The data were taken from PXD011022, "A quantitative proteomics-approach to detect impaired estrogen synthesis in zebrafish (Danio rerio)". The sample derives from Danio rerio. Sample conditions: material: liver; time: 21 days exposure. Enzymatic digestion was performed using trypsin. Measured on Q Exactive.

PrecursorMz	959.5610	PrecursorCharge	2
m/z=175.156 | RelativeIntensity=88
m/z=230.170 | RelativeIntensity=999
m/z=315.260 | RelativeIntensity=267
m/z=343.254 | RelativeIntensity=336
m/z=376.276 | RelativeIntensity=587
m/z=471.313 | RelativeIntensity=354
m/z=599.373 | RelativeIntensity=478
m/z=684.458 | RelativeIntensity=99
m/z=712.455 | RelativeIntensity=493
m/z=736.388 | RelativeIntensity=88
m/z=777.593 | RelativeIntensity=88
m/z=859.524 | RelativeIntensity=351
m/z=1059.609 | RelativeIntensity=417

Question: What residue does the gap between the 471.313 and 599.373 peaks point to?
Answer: The peaks are 128.060 apart, matching glutamine (Q) with residue mass 128.059.

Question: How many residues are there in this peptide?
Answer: 12 residues in total.

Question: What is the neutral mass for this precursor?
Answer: The calculation (m/z − 1.00728) × 2 returns 1917.107 Da.

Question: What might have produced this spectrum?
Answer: (tmt)-IQQLFPLLNMDK(tmt) (very strong)

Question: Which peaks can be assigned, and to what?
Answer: 230.170 (tag ion) | 315.260 (a1+) | 343.254 (b1+) | 376.276 (y1+) | 471.313 (b2+) | 599.373 (b3+) | 684.458 (a4+) | 712.455 (b4+) | 736.388 (y4+) | 859.524 (b5+) | 1059.609 (y7+)

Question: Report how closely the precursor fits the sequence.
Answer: With a calculated m/z of 959.5654, the error comes to -4.6 ppm.

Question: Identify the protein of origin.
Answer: Dimethylglycine dehydrogenase, mitochondrial (dmgdh, A0AC58IBU5), residues 167 to 178.

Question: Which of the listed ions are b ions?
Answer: b1, b2, b3, b4 and b5.